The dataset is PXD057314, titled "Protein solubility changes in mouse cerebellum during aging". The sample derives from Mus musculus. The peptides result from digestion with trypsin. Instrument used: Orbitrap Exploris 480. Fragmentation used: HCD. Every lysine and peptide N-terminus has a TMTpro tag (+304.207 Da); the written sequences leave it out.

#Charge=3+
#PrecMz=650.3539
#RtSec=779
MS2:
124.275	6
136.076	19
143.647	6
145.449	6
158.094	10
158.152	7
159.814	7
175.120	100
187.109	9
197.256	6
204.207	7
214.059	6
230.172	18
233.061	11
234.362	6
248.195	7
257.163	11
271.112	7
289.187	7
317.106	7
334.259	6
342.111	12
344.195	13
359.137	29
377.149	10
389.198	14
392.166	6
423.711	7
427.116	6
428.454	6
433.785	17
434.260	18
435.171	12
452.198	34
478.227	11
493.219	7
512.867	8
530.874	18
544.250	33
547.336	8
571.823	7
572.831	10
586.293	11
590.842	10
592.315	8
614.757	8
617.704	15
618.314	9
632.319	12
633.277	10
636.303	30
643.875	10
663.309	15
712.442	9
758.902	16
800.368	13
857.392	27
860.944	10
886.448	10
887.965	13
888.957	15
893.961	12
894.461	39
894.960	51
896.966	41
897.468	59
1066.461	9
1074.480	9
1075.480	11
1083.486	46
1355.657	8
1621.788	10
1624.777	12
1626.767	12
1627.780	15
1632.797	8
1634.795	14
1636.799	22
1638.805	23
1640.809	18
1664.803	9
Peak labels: [(175.120, "y1"), (478.227, "y4"), (663.309, "y6"), (800.368, "y7"), (857.392, "y8"), (1083.486, "y10"), (434.260, "b1"), (433.785, "b2(2+)"), (643.875, "b6(2+)"), (887.965, "b11(2+)"), (158.094, "y1-NH3"), (1066.461, "y10-NH3")]
Best candidate: EKPEGHGQSSER (almost certain)
Mods: only the fixed ones
Formula: C69[13C]14H135N21[15N]4O28
Matched intensity: 23%
Bond coverage: 7 of 11
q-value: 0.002
Protein match: Nuclear speckle splicing regulatory protein 1 (Nsrp1, Q5NCR9)
Organism: Mus musculus
Neutral mass: 1948.040 Da